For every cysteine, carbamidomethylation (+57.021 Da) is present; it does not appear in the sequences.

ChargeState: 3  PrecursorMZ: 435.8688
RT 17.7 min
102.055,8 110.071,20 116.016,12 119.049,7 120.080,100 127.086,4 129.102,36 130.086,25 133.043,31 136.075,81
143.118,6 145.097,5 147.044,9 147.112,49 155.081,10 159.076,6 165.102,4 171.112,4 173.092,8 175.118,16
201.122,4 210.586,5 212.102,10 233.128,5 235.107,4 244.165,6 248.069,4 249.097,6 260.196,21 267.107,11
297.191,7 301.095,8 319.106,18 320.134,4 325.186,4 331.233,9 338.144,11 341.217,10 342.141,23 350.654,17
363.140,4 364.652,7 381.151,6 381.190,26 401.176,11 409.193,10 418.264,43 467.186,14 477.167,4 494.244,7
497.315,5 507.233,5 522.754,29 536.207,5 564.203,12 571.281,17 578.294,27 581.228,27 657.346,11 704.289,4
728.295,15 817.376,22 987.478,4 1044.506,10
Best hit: AEHENFCSAIK [near certain, 99%]
Modifications: only the fixed ones | Formula: C55H84N16O19S | Mass error: +2.0 ppm | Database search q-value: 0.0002 | Protein: Myotrophin-like (LOC116294760, A0A6P8HS28) | Termini: one end was not made by the enzyme
Fragment annotation:
102.055,8 [imm E] 110.071,20 [imm H] 116.016,12 [?] 119.049,7 [?] 120.080,100 [imm F] 127.086,4 [?] 129.102,36 [y1-H2O] 130.086,25 [y1-NH3] 133.043,31 [imm C(cam)] 136.075,81 [?]
143.118,6 [?] 145.097,5 [?] 147.044,9 [?] 147.112,49 [y1] 155.081,10 [?] 159.076,6 [SA internal] 165.102,4 [?] 171.112,4 [?] 173.092,8 [a2] 175.118,16 [?]
201.122,4 [y4-NH3++] 210.586,5 [?] 212.102,10 [?] 233.128,5 [?] 235.107,4 [?] 244.165,6 [?] 248.069,4 [CS internal] 249.097,6 [EH-H2O internal] 260.196,21 [y2] 267.107,11 [EH internal]
297.191,7 [?] 301.095,8 [CSA-H2O internal] 319.106,18 [CSA internal] 320.134,4 [b3-H2O] 325.186,4 [?] 331.233,9 [y3] 338.144,11 [b3] 341.217,10 [?] 342.141,23 [?] 350.654,17 [?]
363.140,4 [HEN-H2O internal] 364.652,7 [b6++] 381.151,6 [HEN internal] 381.190,26 [?] 401.176,11 [?] 409.193,10 [?] 418.264,43 [y4] 467.186,14 [b4] 477.167,4 [?] 494.244,7 [?]
497.315,5 [?] 507.233,5 [?] 522.754,29 [?] 536.207,5 [?] 564.203,12 [b5-NH3] 571.281,17 [?] 578.294,27 [y5] 581.228,27 [b5] 657.346,11 [?] 704.289,4 [?]
728.295,15 [b6] 817.376,22 [?] 987.478,4 [?] 1044.506,10 [?]

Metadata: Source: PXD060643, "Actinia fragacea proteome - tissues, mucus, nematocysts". Taxon: Actinia fragacea. Sample conditions: extract: SDT buffer protein extract, trypsin digest. The digesting enzyme was trypsin. Which instrument? Q Exactive HF.